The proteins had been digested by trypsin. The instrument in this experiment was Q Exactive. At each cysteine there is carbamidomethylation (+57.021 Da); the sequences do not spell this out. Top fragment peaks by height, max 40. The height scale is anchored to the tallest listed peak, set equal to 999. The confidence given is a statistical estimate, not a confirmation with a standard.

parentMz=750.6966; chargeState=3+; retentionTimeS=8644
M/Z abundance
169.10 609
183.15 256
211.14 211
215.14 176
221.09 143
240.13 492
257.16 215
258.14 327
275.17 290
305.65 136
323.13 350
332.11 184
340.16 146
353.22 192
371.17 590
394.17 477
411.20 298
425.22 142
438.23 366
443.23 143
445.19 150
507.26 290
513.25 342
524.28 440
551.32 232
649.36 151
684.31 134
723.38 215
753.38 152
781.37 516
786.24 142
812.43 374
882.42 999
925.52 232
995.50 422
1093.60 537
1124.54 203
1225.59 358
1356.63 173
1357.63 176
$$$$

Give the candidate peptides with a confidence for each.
{"GNPAAICPLMTELTDDLYQK": 0.99}

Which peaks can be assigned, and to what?
275.17 → y(2)
438.23 → y(3)
551.32 → y(4)
882.42 → y(7)
995.50 → y(8)
1124.54 → y(9)
1225.59 → y(10)
1356.63 → y(11)
340.16 → b(4)
411.20 → b(5)
524.28 → b(6)
684.31 → b(7)
257.16 → y(2)-H2O
258.14 → y(2)-NH3
323.13 → b(4)-NH3
394.17 → b(5)-NH3
507.26 → b(6)-NH3
169.10 → PA internal
183.15 → PL-CO internal
211.14 → PL internal
215.14 → LT internal
240.13 → PAA internal
332.11 → TDD internal
353.22 → PAAI internal
371.17 → ICP internal
443.23 → PLMT internal
445.19 → LTDD internal
513.25 → PAAIC internal
1357.63 → y(11) 13C